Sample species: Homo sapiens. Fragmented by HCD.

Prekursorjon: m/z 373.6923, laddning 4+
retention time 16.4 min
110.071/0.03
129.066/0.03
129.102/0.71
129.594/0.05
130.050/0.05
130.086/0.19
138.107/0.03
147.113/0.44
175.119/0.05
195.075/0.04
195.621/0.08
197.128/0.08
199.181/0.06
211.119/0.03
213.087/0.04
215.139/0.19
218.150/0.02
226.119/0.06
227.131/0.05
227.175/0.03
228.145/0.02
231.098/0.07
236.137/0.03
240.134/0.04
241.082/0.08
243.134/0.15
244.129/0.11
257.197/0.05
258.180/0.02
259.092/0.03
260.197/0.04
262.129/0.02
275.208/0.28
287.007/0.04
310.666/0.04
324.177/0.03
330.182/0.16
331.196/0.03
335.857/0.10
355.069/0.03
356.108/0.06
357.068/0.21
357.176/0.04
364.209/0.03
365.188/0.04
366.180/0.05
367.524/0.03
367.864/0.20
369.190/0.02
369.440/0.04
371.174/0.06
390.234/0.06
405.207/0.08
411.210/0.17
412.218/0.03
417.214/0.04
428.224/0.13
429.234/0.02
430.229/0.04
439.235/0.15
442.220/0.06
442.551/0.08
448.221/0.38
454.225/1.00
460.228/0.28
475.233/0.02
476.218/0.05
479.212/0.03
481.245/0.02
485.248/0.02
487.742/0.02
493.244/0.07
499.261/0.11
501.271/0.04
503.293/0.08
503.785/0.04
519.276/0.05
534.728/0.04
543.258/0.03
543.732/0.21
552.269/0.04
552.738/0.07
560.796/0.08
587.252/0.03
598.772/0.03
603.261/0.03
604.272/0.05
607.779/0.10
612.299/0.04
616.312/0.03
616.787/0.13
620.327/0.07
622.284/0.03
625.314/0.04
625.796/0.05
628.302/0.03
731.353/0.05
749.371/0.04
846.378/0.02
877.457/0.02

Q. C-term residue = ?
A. K = lysine.

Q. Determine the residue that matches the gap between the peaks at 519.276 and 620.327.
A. They sit 101.051 apart, and that matches threonine (T) (residue mass 101.048).

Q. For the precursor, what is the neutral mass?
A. Using (m/z − 1.00728) × 4, the mass is 1490.740 Da.

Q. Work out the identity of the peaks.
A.
- y1-H2O, 129.102
- y2-NH3++, 129.594
- y1-NH3, 130.086
- y2++, 138.107
- y1, 147.113
- y3++, 195.621
- a2, 215.139
- b2, 243.134
- y2-H2O, 257.197
- y2-NH3, 258.180
- y2, 275.208
- y5++, 310.666
- y8+++, 335.857
- y6-H2O++, 366.180
- precursor-H2O++++, 369.190
- precursor-NH3++++, 369.440
- y3, 390.234
- y10+++, 417.214
- y7-H2O++, 430.229
- y7++, 439.235
- y11+++, 460.228
- y4-H2O, 501.271
- y4, 519.276
- b9-NH3++, 543.258
- y9++, 560.796
- y10-H2O++, 616.312
- y5, 620.327
- y10++, 625.314
- y6-H2O, 731.353
- y6, 749.371
- y7, 877.457

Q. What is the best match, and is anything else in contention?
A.
#1 IEEDKKETEDKK (0.90)

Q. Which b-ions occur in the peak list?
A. b2.

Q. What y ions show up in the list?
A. y1, y2, y3, y4, y5, y6, y7, y8, y9, y10 and y11.

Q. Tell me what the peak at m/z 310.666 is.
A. The peak at m/z 310.666 comes from y5++, that is, the last 5 residues (TEDKK), charge 2+.